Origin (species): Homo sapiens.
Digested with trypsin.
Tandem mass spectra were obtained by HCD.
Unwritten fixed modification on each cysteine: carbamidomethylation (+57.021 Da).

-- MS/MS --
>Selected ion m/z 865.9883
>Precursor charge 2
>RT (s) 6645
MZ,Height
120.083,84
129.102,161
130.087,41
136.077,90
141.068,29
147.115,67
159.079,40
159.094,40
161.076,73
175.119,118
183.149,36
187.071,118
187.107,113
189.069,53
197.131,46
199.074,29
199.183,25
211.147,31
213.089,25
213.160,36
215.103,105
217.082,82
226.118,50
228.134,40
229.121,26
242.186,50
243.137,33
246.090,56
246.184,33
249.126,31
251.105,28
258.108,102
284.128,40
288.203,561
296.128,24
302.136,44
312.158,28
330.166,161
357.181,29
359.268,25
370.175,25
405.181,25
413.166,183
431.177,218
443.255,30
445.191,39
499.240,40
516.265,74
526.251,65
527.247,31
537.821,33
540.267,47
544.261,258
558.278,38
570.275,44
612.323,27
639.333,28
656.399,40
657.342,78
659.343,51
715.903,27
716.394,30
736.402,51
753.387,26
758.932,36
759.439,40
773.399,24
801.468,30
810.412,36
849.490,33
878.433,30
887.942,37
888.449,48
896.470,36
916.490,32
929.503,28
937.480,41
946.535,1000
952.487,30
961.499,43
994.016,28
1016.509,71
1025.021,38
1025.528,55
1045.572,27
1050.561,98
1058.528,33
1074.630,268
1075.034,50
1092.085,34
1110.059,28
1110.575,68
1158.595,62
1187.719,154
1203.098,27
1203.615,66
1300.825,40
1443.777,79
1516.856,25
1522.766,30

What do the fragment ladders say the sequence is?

The neutral mass of the precursor (m/z 865.9883, 2+) is 1729.962 Da.

y ions: C-terminus first, starting mass water plus a proton (19.018):
y1 175.119: +156.101 = R
y2 288.203: +113.084 = L/I
y? 736.402: +448.199 = a gap of unknown composition
y? 849.490: +113.088 = L/I
y? 946.535: +97.045 = P
y? 1074.630: +128.095 = K
y? 1187.719: +113.089 = L/I
From the end of the y ladder to the whole peptide (MH+): 543.25 = a gap of unknown composition

b series, reading in from the N-terminus, initial value a proton (1.007):
b2 215.103: +214.096 = possibly D + V (order not shown)
b3 302.136: +87.033 = S
b4 431.177: +129.041 = E
b5 544.261: +113.084 = L/I
b6 657.342: +113.081 = L/I
b? 1443.777: +786.435 = a gap of unknown composition
End of the b ladder to MH+ - H2O: 269.18 = possibly L/I + R (order not shown)

Result: {214.096}SELLKPL{448.199}LR, incomplete where a mass is shown. Mass does not tell L from I, so L stands for either.

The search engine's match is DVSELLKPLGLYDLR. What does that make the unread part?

DV weighs 214.095, for the gap of 214.096.
GLYD weighs 448.196, for the gap of 448.199.
Its calculated mass is 1729.961 Da, and the precursor gives 1729.962.

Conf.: 0.99
Interpreted peaks: 136.077 -> Y immonium | 175.119 -> y1 | 187.107 -> a2 | 215.103 -> b2 | 217.082 -> int. SE | 242.186 -> int. LK | 284.128 -> b3-H2O | 288.203 -> y2 | 302.136 -> b3 | 312.158 -> int. SEL-H2O | 330.166 -> int. SEL | 413.166 -> b4-H2O | 431.177 -> b4 | 516.265 -> a5 | 526.251 -> b5-H2O | 537.821 -> y9^2 | 544.261 -> b5 | 639.333 -> b6-H2O | 657.342 -> b6 | 659.343 -> int. PLGLYD | 736.402 -> y6 | 758.932 -> y13^2 | 759.439 -> y13^2+i | 849.490 -> y7 | 929.503 -> y8-NH3 | 946.535 -> y8 | 1074.630 -> y9 | 1187.719 -> y10 | 1443.777 -> b13 | 1516.856 -> y13